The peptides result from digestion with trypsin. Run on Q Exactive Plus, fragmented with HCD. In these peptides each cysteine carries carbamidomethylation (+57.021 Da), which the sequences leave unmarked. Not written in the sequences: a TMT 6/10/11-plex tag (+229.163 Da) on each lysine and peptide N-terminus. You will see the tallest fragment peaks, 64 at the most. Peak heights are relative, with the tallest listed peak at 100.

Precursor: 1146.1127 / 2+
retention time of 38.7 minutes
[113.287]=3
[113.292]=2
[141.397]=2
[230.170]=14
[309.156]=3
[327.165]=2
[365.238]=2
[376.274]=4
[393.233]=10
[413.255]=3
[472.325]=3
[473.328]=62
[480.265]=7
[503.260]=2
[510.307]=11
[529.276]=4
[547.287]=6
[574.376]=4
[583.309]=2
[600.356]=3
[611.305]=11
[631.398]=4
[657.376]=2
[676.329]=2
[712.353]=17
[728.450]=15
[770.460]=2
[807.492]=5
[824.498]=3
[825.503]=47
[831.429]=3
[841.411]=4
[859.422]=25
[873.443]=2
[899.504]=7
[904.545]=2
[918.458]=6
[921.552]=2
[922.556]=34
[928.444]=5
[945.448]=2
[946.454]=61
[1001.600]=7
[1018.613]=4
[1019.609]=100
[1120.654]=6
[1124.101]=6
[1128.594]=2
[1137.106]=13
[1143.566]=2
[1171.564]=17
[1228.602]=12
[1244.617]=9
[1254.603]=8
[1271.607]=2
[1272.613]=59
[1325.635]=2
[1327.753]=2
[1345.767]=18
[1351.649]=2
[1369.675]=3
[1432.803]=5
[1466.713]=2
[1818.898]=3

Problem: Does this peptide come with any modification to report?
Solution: No modification to report.

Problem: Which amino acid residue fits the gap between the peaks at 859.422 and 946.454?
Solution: The two peaks differ by 87.032; this matches serine (S), residue mass 87.032.

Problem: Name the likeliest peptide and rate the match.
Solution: YSMTFSPQTPPPPGTPK
P(correct): 0.99

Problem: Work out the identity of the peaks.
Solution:
- 230.170: tag ion
- 309.156: int PQT-H2O
- 327.165: int PQT
- 365.238: a1+
- 376.274: y1+
- 393.233: b1+
- 473.328: y2+
- 480.265: b2+
- 510.307: y8++
- 547.287: int PPPPGT
- 574.376: y3+
- 583.309: a3+
- 611.305: b3+
- 631.398: y4+
- 712.353: b4+
- 728.450: y5+
- 807.492: y6-H2O+
- 825.503: y6+
- 831.429: a5+
- 841.411: b5-H2O+
- 859.422: b5+
- 904.545: y7-H2O+
- 918.458: a6+
- 922.556: y7+
- 928.444: b6-H2O+
- 946.454: b6+
- 1001.600: y8-H2O+
- 1019.609: y8+
- 1120.654: y9+
- 1137.106: p-H2O++
- 1143.566: a8+
- 1171.564: b8+
- 1244.617: a9+
- 1254.603: b9-H2O+
- 1272.613: b9+
- 1327.753: y11-H2O+
- 1345.767: y11+
- 1351.649: b10-H2O+
- 1369.675: b10+
- 1432.803: y12+
- 1466.713: b11+
- 1818.898: b15+

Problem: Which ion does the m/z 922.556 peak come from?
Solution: The ion observed at m/z 922.556 is y7+. It represents the last 7 residues (PPPGTPK), charge 1+.

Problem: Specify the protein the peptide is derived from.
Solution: Glutamate synthase (DQK91_01375, A0A6P1ZLE9), residues 79 to 95.

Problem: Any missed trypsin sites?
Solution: Zero missed sites.

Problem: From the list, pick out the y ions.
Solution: y1, y2, y3, y4, y5, y6, y7, y8, y9, y11 and y12.